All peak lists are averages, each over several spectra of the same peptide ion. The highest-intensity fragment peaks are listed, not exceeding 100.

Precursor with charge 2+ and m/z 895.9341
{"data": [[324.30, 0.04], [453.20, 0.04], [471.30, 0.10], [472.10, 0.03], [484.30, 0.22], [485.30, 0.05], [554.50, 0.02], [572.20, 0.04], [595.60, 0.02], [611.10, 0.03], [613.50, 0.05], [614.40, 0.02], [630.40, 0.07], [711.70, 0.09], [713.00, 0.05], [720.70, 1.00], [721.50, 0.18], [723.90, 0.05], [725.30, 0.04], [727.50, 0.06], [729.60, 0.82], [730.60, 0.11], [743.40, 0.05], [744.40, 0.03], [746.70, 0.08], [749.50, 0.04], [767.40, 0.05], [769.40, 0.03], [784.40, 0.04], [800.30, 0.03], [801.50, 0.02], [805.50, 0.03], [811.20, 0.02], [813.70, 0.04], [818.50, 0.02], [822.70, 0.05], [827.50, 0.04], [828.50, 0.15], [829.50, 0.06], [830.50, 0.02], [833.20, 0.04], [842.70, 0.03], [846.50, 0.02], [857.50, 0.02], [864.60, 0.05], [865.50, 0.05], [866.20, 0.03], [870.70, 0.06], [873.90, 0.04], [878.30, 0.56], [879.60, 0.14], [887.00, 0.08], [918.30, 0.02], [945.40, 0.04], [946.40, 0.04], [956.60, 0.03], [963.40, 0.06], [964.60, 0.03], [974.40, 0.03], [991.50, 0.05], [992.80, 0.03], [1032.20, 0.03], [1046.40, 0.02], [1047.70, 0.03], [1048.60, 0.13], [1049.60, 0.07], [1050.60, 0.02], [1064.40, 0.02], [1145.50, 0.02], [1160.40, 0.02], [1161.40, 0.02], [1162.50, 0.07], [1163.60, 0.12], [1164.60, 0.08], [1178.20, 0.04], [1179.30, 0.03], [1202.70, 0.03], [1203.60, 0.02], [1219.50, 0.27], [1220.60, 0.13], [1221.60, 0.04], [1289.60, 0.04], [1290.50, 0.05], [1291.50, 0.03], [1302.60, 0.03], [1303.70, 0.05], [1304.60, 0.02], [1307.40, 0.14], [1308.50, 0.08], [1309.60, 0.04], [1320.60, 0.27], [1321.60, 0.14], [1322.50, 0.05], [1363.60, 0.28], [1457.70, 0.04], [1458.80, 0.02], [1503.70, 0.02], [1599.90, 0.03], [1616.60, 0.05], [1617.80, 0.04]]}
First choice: FWHTGNGYTNEPVLR
Probability correct: 0.99
Alternatives: none
Mods: none
Monoisotopic mass: 1789.8536 Da
Explained intensity: 58%
Bond coverage: 12 of 14
Source protein: Succinylornithine transaminase (astC, P77581)
Position in protein: 71-85
Residues the ladder does not order: F1-W2, P12-V13
Ion assignments:
- y4, 484.30
- y5, 613.50
- y6, 727.50
- y7, 828.50
- y8, 991.50
- y9, 1048.60
- y10, 1162.50
- y11, 1219.50
- y12, 1320.60
- y13, 1457.70
- y13^2, 729.60
- b3, 471.30
- b4, 572.20
- b6, 743.40
- b7, 800.30
- b8, 963.40
- b9, 1064.40
- b11, 1307.40
- b13, 1503.70
- b14, 1616.60
- y10-NH3, 1145.50
- y12-H2O, 1302.60
- y13-H2O^2, 720.70
- b3-H2O, 453.20
- b5-H2O, 611.10
- b6-H2O, 725.30
- b8-H2O, 945.40
- b9-H2O, 1046.40
- b10-H2O, 1160.40
- b10-NH3, 1161.40
- b11-H2O, 1289.60
- b11-NH3, 1290.50
- b3 13C, 472.10
- y4 13C, 485.30
- y5 13C, 614.40
- b6 13C, 744.40
- y7 13C, 829.50
- b8 13C, 964.60
- y9 13C, 1049.60
- y11 13C, 1220.60
- b11-NH3 13C, 1291.50
- b11 13C, 1308.50
- y12 13C, 1321.60
- y13 13C, 1458.80

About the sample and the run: Organism: Escherichia coli. Fragmentation used: CID. Fragment m/z values are accurate only to about 0.5.